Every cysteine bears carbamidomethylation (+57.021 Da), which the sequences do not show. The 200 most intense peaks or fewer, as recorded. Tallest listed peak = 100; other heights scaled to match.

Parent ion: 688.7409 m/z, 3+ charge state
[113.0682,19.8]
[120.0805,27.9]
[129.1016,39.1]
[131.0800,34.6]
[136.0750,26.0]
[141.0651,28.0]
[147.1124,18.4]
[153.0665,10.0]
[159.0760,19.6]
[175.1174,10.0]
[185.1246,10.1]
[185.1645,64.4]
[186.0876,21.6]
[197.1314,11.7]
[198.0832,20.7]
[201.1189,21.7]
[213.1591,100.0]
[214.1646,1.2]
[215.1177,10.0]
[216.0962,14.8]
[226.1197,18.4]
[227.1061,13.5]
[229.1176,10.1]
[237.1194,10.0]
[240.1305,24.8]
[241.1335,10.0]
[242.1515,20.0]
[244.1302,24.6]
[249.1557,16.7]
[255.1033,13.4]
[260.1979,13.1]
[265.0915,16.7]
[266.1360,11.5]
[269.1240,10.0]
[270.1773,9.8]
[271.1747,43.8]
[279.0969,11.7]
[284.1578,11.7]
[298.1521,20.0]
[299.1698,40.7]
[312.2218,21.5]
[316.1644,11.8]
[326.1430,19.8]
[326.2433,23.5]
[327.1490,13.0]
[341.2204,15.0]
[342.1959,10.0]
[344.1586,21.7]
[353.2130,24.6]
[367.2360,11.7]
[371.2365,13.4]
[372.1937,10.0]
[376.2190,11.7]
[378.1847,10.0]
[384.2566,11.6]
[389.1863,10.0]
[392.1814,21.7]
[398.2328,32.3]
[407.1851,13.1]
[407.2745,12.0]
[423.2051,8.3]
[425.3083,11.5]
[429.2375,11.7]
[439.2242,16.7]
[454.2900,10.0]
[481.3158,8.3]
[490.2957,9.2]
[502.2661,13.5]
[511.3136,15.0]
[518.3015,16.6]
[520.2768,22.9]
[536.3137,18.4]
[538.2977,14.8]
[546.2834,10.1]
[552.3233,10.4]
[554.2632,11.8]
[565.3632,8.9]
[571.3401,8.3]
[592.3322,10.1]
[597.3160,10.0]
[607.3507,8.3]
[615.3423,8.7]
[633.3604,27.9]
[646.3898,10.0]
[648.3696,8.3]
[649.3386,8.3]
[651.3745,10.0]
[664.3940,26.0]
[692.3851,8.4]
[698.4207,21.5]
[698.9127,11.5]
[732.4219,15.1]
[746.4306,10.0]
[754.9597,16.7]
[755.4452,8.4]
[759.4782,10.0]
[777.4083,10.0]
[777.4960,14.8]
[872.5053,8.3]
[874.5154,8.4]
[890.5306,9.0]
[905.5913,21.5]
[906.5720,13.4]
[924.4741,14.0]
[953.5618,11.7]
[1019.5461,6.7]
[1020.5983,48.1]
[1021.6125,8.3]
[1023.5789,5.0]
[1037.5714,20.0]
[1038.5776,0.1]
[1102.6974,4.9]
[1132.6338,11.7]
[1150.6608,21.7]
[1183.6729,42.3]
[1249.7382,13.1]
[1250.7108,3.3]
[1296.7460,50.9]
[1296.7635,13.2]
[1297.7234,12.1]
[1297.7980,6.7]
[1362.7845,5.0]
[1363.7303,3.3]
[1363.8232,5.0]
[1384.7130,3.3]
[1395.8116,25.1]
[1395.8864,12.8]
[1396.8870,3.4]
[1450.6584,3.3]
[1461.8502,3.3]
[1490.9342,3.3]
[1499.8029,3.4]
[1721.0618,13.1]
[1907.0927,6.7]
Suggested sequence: GTGGALVLVLYDKIKEFLK
Posterior probability: 99%
Mods: none; Formula: C98H162N22O26; Species: Oryctolagus cuniculus; Precursor neutral mass: 2063.201 Da; Stretches of unproven order: G1-T2, G4-A5, L6-V7, E16-F17
Fragment annotation:
mz,ion
120.0805,imm(F)
129.1016,y1-H2O
131.0800,a2
136.0750,imm(Y)
141.0651,b2-H2O
147.1124,y1
159.0760,b2
186.0876,internal GGA
216.0962,b3
242.1515,internal GAL
260.1979,y2
299.1698,internal GGAL
316.1644,a5
326.1430,b5-H2O
326.2433,internal LVL
341.2204,internal GALV
344.1586,b5
392.1814,internal LYD
439.2242,b6-H2O
518.3015,y4-H2O
520.2768,internal LYDK
536.3137,y4
538.2977,b7-H2O
592.3322,y9++
646.3898,y5-H2O
651.3745,b8-H2O
664.3940,y5
692.3851,b14-NH3++
698.4207,y11++
746.4306,y12-NH3++
754.9597,y12++
759.4782,y6-H2O
777.4960,y6
905.5913,y7
953.5618,y17++
1020.5983,y8
1183.6729,y9
1296.7635,y10
1395.8116,y11
1721.0618,y14

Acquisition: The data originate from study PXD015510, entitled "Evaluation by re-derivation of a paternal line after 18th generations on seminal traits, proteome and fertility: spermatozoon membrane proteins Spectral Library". Taxon: Oryctolagus cuniculus cuniculus. Digested with trypsin. Acquisition instrument: TripleTOF 5600.